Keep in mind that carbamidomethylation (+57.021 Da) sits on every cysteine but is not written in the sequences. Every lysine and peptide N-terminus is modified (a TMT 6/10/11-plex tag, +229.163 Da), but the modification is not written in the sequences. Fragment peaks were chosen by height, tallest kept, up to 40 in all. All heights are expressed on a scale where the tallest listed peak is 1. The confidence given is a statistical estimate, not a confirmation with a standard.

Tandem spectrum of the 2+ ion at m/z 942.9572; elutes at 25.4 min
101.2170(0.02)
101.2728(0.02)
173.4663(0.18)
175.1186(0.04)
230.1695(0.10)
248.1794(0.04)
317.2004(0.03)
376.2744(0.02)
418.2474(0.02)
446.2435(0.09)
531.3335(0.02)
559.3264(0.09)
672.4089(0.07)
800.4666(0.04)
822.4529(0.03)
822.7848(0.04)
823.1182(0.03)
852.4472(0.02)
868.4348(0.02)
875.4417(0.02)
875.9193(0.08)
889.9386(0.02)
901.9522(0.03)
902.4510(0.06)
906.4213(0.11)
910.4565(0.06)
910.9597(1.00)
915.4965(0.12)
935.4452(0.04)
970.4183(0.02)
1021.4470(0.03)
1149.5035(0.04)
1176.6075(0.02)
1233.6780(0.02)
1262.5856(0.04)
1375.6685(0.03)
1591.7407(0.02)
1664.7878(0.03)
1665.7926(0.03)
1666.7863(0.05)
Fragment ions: y1 +R = 175.1186, y8 = 970.4183, b1 +S = 317.2004, b2 +E = 446.2435, b3 +I = 559.3264, b4 +L = 672.4089, b5 +Q = 800.4666, b6 +D = 915.4965, b8 +FN = 1176.6075, y8-CH4SO = 906.4213, y9-CH4SO = 1021.4470, y10-CH4SO = 1149.5035, y11-CH4SO = 1262.5856, y12-CH4SO = 1375.6685, a2 = 418.2474, a3 = 531.3335, p-CH4SO++ = 910.9597, intact tag = 230.1695
ID: SEILQDFNCGGM(ox)LR - very high, 99%
Modifications: oxidation on M12
Mass error: -3.9 ppm
Backbone bonds with an ion: 8 of 13
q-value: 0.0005
From protein: L-asparaginase-like protein (CTHT_0041660, G0SAB3)
Protein's organism: Chaetomium thermophilum
Stretches of unproven order: F7-N8, C9-L13

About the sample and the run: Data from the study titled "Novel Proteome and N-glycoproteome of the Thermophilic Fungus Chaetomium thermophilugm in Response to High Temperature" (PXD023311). The sample was prepared from Thermochaetoides thermophila. The sample: strain: CGMCC 3.17990; material: mycelium; medium: CCM medium; time: 3 days growth; temperature: 30, 50 and 55 °C mixed in one TMT set; fraction: 2. The proteins underwent trypsin digestion. Instrument and fragmentation method: Q Exactive Plus, HCD.